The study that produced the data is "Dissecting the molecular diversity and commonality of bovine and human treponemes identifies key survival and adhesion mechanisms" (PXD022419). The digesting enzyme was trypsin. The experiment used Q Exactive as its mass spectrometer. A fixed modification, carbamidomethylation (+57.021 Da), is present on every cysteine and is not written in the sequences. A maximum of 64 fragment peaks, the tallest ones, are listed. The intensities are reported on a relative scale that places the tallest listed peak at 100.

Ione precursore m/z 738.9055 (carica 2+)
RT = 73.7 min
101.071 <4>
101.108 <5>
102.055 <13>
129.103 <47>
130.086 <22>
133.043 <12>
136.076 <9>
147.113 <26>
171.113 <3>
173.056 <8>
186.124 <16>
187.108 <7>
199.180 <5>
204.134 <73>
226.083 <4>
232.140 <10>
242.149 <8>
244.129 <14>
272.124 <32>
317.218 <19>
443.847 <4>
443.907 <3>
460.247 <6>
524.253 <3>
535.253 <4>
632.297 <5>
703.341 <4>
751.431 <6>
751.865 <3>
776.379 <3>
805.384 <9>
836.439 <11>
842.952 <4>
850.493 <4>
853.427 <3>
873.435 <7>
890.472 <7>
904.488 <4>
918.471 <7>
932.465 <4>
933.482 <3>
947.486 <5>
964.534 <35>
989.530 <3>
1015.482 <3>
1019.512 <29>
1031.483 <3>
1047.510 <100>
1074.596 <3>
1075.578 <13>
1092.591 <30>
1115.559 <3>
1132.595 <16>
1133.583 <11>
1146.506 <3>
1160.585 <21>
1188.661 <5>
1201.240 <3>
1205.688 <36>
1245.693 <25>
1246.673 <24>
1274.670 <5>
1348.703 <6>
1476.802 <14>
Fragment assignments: none made
Leading candidate: unassigned